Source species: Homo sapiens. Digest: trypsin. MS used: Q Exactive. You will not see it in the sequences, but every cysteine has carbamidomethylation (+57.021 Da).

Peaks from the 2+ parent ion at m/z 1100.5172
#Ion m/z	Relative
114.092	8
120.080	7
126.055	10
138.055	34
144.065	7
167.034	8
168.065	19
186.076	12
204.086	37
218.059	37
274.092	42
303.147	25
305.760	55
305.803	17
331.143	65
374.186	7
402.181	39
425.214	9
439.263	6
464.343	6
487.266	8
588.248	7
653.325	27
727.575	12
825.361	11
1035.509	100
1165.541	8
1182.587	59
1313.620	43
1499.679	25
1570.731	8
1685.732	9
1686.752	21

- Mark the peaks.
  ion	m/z
y3 +YSR	425.214
y5 +EV	653.325
y9	1035.509
y10 +F	1182.587
y11 +M	1313.620
y12 +W	1499.679
y13 +A	1570.731
b2 +CG	218.059
b3 +I	331.143
b4 +A	402.181
y10-NH3	1165.541
a3	303.147
a4	374.186
immonium F	120.080

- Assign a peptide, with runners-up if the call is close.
  CGIALDAWMFPLGDEVYSR
Conf.: 0.99
Runners-up: none